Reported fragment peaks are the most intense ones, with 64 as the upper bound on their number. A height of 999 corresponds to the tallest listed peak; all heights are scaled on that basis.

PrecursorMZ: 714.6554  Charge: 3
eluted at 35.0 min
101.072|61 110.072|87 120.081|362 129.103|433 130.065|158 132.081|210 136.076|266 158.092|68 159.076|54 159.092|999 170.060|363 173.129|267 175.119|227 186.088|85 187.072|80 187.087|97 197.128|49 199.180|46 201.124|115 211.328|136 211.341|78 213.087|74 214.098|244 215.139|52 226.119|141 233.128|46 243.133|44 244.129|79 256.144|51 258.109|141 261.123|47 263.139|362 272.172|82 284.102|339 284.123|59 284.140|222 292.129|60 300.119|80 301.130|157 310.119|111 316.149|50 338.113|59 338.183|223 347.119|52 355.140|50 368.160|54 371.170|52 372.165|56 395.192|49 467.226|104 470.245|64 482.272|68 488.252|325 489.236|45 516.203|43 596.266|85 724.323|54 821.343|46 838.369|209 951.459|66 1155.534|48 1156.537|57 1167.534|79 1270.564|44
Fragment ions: [(175.12, "y1 +R"), (338.18, "y2 +Y"), (467.23, "y3 +E"), (596.27, "y4 +E"), (724.32, "y5 +Q"), (838.37, "y6 +N"), (951.46, "y7 +I"), (1155.53, "y9 +GF"), (1270.56, "y10 +D"), (301.13, "b2 +WN"), (372.17, "b3 +A"), (158.09, "y1-NH3"), (821.34, "y6-NH3"), (284.10, "b2-NH3"), (355.14, "b3-NH3"), (258.11, "int(AAD)"), (101.07, "imm. Q"), (120.08, "imm. F"), (136.08, "imm. Y"), (159.09, "imm. W"), (1156.54, "y9 isotope")]
Best hit: WNAADADKDGFINQEEYR
Confidence in the match: 99%
Mods: none
Formula: C93H132N26O33
Precursor mass error: -0.3 ppm
Share of listed intensity explained: 43%
Bond coverage: 11 of 17
From protein: EF-hand domain-containing protein (BOX15_Mlig031539g2, A0A267GKA7)
Residues: 232-249
Taxon: Macrostomum lignano
Observed mass: 2140.944 Da

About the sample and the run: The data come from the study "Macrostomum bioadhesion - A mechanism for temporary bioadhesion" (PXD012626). The sample is from Macrostomum lignano. Protease: trypsin. Fragmentation by HCD; spectra measured on Q Exactive.